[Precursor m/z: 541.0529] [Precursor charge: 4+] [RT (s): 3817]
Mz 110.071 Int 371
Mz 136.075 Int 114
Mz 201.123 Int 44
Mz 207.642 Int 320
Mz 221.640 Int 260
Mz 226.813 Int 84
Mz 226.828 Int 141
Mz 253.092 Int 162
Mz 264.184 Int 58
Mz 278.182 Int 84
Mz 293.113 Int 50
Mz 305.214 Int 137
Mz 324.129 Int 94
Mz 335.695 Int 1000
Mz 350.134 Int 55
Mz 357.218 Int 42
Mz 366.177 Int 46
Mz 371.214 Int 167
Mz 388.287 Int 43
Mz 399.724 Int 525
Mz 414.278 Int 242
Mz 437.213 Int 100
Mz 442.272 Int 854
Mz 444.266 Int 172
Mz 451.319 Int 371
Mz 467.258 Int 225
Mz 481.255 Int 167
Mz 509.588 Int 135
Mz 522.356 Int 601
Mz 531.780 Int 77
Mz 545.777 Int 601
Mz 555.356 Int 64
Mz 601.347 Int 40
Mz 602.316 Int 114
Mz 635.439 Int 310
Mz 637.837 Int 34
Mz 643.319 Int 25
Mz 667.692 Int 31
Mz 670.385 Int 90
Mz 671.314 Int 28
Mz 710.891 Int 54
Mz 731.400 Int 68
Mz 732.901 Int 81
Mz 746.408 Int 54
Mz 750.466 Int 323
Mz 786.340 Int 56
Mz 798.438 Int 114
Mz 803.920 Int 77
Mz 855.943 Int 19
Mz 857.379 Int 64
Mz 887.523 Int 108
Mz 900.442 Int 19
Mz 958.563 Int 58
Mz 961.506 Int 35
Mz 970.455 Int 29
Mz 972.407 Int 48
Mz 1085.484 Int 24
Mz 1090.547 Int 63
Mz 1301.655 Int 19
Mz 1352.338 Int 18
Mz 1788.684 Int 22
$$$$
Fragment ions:
mz,ion
110.071,immonium H
136.075,immonium Y
221.640,b1++
253.092,internal HD
278.182,b2++
293.113,internal YE
305.214,tag ion
324.129,internal AHD
335.695,b3++
350.134,internal GYE
366.177,internal HDI
371.214,b4++
399.724,b5++
414.278,a1
437.213,internal LAHD
442.272,b1
444.266,y5++
451.319,y1
481.255,b6++
509.588,b11+++
522.356,y2
545.777,b7++
555.356,b2
602.316,b8++
635.439,y3
637.837,b9++
670.385,b3
710.891,y10++
746.408,y11++
750.466,y4
798.438,b5
803.920,y12++
855.943,b13++
887.523,y5
958.563,y6
961.506,b6
1090.547,b7
Candidate: [TMTpro]-HLDAGYELAHDIAK[TMTpro] (confidence 99%)
PTMs: a TMTpro tag on the N-terminus and a TMTpro tag on K14
Molecular formula: C85[13C]14H155N21[15N]4O28
Calculated mass: 2160.1824 Da
Precursor error: +0.0 ppm
Explained intensity: 83%
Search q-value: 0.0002
Protein's organism: Bdellovibrio bacteriovorus
Order not fixed by the main ion series: none

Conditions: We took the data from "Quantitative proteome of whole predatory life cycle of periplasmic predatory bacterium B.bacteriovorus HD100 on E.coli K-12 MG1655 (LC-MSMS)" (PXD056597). The biological source of the sample is Bdellovibrio bacteriovorus HD100. The sample: strain: HD100 and K-12 MG1655; material: cell pellet; genotype: wild type; medium: Ca/HEPES buffer. The sample was digested using trypsin. Which instrument? Orbitrap Fusion Lumos.